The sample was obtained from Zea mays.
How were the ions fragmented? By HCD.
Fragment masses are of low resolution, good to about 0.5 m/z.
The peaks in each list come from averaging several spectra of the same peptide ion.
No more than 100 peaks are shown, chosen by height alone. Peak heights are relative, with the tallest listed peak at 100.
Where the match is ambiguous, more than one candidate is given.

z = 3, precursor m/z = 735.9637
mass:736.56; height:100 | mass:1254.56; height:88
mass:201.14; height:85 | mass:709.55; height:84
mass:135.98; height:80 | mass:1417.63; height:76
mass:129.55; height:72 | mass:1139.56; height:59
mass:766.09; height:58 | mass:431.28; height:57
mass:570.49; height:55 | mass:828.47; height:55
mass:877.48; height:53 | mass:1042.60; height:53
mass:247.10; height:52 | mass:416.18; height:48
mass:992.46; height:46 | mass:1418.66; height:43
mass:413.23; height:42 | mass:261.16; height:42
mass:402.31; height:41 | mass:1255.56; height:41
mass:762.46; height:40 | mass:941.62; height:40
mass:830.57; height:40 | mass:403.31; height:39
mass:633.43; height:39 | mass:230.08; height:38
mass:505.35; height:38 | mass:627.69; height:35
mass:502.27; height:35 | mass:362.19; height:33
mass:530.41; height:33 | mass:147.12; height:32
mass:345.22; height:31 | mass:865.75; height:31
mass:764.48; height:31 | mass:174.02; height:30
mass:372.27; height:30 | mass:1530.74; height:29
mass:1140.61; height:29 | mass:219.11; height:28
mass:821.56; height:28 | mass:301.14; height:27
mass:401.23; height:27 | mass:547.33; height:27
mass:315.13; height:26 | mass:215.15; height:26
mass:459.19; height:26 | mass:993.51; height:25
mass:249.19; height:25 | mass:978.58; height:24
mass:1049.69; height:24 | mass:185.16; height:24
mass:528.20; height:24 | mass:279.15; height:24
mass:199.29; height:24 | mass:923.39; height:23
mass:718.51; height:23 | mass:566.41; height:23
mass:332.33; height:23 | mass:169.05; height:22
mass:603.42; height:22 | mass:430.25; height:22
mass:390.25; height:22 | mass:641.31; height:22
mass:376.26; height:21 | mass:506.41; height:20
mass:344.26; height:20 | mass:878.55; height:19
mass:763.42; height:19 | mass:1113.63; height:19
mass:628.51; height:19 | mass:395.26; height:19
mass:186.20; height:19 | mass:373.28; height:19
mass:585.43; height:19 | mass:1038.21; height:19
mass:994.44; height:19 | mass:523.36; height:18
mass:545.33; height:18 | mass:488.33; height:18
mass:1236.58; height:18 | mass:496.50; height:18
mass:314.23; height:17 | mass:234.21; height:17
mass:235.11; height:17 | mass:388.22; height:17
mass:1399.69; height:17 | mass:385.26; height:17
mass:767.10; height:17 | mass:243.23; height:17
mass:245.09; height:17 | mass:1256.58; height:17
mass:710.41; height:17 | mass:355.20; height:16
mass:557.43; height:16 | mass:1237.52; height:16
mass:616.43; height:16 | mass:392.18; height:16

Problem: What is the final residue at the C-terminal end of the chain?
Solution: Lysine, symbol K.

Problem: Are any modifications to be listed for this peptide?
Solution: Modifications to report: none.

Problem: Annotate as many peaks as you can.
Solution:
147.12 → y1
261.16 → y2
390.25 → y3
505.35 → y4
633.43 → y5
762.46 → y6
877.48 → y7
992.46 → y8
1139.56 → y9
570.49 → y9^2
1254.56 → y10
627.69 → y10^2
1417.63 → y11
709.55 → y11^2
1530.74 → y12
766.09 → y12^2
830.57 → y13^2
865.75 → y14^2
923.39 → y15^2
1038.21 → y17^2
247.10 → b2
362.19 → b3
547.33 → b5
243.23 → y2-H2O
1236.58 → y10-H2O
459.19 → b4-NH3
219.11 → a2
135.98 → imm. Y
763.42 → y6 13C
878.55 → y7 13C
993.51 → y8 13C
1140.61 → y9 13C
1237.52 → y10-H2O 13C
1255.56 → y10 13C
1418.66 → y11 13C

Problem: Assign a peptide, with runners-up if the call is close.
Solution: MDDNAELYDFDDEKDENK
Estimated probability: 0.99

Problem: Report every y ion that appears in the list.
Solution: y1, y2, y3, y4, y5, y6, y7, y8, y9, y10, y11, y12, y13, y14, y15 and y17.